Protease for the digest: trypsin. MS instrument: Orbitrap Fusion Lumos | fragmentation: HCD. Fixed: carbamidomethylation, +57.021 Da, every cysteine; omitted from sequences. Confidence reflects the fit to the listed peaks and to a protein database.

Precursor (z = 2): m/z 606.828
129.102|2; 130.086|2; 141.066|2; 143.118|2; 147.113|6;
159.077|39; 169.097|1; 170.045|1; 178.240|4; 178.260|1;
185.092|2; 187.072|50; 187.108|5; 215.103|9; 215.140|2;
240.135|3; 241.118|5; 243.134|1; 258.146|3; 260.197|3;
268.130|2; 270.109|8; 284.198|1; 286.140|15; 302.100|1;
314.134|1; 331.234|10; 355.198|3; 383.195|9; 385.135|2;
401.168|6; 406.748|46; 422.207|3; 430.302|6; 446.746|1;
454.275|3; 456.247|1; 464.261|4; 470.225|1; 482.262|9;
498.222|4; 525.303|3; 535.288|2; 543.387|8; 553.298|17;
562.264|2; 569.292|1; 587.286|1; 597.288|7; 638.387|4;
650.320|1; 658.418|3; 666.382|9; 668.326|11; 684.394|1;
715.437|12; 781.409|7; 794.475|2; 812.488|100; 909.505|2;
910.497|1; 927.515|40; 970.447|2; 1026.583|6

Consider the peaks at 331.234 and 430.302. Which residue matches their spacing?
They sit 99.068 apart, and that matches valine (V) (residue mass 99.068).

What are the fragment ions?
129.10 is y1-H2O, 130.09 is y1-NH3, 147.11 is y1, 159.08 is a2, 187.07 is b2, 187.11 is internal-VD-CO, 215.10 is internal-VD, 258.15 is a3, 260.20 is y2, 268.13 is b3-H2O, 270.11 is internal-DPG, 284.20 is internal-LVA, 286.14 is b3, 331.23 is y3, 383.20 is internal-AVDP, 385.14 is internal-DPGD, 401.17 is b4, 406.75 is y8 2+, 430.30 is y4, 464.26 is y9 2+, 470.23 is a5, 482.26 is internal-PGDLV, 498.22 is b5, 543.39 is y5, 553.30 is internal-PGDLVA, 658.42 is y6, 715.44 is y7, 794.48 is y8-H2O, 812.49 is y8, 909.51 is y9-H2O, 910.50 is y9-NH3, 927.52 is y9, 1026.58 is y10

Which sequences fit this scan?
DAVDPGDLVAIK (99%)

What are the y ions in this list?
y1, y2, y3, y4, y5, y6, y7, y8, y9 and y10.

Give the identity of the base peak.
The signal at m/z 812.488 corresponds to y8, namely the last 8 residues (PGDLVAIK), charge 1+.